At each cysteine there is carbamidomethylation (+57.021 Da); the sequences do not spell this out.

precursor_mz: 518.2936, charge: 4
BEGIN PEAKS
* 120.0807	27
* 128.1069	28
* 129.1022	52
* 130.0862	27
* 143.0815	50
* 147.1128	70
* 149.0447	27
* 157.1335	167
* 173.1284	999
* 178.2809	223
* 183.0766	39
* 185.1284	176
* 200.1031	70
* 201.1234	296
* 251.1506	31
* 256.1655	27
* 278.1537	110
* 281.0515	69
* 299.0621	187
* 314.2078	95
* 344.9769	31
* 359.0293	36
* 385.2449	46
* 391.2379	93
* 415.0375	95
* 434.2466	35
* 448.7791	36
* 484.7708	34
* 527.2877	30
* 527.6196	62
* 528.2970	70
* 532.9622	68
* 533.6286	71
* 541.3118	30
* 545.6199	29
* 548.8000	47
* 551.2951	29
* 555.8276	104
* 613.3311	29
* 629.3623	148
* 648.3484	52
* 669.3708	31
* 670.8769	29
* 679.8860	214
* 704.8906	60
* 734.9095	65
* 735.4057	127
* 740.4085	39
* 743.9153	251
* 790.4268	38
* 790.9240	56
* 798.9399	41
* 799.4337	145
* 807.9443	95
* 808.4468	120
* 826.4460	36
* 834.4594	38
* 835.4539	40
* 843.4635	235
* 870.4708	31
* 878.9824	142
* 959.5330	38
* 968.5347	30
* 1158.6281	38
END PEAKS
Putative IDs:
#1 SLLAAQQTFVDRLVHLMK, probability 99%
PTMs: none
Molecular formula: C93H156N26O25S
Mass error: -0.1 ppm
Matched intensity: 72%
Backbone bonds with an ion: 13 of 17
Species: Homo sapiens
Precursor neutral mass: 2069.145 Da
Order not shown by the fragments: S1-L2, V10-D11, R12-V14
Fragment annotation:
173.1284: a2
201.1234: b2
743.9153: y12(2+)
843.4635: y14(2+)
679.8860: y11(2+)
185.1284: int(LA)
157.1335: int(LA-CO)
629.3623: y10(2+)
799.4337: y13-NH3(2+)
878.9824: y15(2+)
735.4057: y12-NH3(2+)
808.4468: y13(2+)+i
278.1537: y2
555.8276: y9(2+)
314.2078: b3
807.9443: y13(2+)
391.2379: y3
147.1128: y1
528.2970: y4
200.1031: int(AQ)
734.9095: y12-H2O(2+)
129.1022: y1-H2O
143.0815: int(AA)
385.2449: b4
798.9399: y13-H2O(2+)
834.4594: y14-H2O(2+)
448.7791: y7(2+)
251.1506: int(HL)
870.4708: y15-NH3(2+)
670.8769: y11-H2O(2+)
130.0862: y1-NH3
120.0807: Imm-F
256.1655: int(LAA)

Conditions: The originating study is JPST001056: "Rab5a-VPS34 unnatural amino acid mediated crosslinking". Species sampled: Homo sapiens. The study maps where GTP-bound Rab5a binds the human VPS34 lipid kinase complex II, using a Rab5a mutant carrying the crosslinking unnatural amino acid BrCO6K at position 84. Purified VPS34 alone or complex II was incubated with Rab5a-GTP-BrCO6K. The crosslinked gel band near 126 kDa from each reaction was analysed by LC-MS/MS to identify crosslinked residues. Experimental condition: material: SDS-PAGE gel band of crosslinked product (~126 kDa); treatment: crosslinking with Rab5a(Q79L)-GTP carrying BrCO6K at position 84; crosslinking partner: VPS34 complex II. Digestion: trypsin. The instrument was Orbitrap Fusion Lumos.